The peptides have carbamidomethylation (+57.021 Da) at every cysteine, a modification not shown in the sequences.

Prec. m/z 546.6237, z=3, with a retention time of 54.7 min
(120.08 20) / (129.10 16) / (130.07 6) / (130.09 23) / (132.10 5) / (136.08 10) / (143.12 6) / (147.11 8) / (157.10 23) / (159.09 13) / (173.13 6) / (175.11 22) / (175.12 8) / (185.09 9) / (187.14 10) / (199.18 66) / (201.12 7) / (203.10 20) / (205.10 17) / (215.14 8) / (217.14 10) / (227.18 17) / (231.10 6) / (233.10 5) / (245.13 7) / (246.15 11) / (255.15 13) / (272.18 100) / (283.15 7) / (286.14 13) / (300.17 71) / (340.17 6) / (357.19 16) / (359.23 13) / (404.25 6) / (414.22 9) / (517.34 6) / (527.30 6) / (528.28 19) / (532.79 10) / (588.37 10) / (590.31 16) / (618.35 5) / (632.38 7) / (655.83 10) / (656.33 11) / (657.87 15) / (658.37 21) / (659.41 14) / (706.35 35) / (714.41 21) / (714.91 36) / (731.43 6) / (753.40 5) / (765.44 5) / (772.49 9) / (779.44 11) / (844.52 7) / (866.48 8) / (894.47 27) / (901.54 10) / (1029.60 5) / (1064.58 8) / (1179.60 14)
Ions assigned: immonium F (120.08) | y1 (175.12) | a2 (199.18) | b2 (227.18) | DGI internal (286.14) | y9(2+) (532.79) | y10(2+) (590.31) | y5 (632.38) | y11(2+) (655.83) | y11(2+)+i (656.33) | y12(2+) (706.35) | y6 (779.44) | y7 (894.47) | y9 (1064.58) | y10 (1179.60)
Suggested sequence: LITMDGIDFTEVKR
Conf.: near certain
Other contenders: none
Mass error: -0.1 ppm
Cleavages seen: 8 of 13
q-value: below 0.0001
Measured neutral mass: 1636.849 Da

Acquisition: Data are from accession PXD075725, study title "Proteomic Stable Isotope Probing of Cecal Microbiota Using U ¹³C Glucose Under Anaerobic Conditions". Conditions of this sample: organism: mouse cecal microbiota; treatment: 100% U-13C glucose labelling; medium: deoxygenated M9 medium with 0.3 g/L sodium thioglycolate; setting: anaerobic incubation. Proteins were digested with trypsin. Instrument: Orbitrap Fusion Lumos (fragmentation by HCD).